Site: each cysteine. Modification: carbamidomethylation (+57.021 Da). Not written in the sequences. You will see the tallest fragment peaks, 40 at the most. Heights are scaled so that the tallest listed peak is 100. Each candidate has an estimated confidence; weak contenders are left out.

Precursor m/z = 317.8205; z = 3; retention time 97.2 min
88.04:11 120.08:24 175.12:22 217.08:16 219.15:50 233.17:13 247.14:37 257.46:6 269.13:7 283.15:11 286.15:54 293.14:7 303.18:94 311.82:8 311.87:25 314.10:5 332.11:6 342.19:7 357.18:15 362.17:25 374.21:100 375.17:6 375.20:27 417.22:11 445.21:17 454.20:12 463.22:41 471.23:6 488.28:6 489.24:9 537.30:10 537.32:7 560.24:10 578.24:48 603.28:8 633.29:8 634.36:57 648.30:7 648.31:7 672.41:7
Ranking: {"FVDTDAQR": "99%"}
Modifications: none
Mass error: -6.4 ppm
Share of listed intensity explained: 69%
Bonds covered: 6 of 7
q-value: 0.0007
Observed mass: 950.440 Da
Residues the ladder does not order: F1-V2
Assigned peaks:
120.08,imm(F)
175.12,y1
217.08,int DT
219.15,a2
247.14,b2
286.15,y2-NH3
303.18,y2
311.82,prec-H2O^3
314.10,int DTD-H2O
332.11,int DTD
357.18,y3-NH3
362.17,b3
374.21,y3
445.21,b4-H2O
463.22,b4
471.23,y4-H2O
489.24,y4
560.24,b5-H2O
578.24,b5

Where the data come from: Experimental condition: organism: Helicobacter pylori. The enzyme used for digestion was trypsin.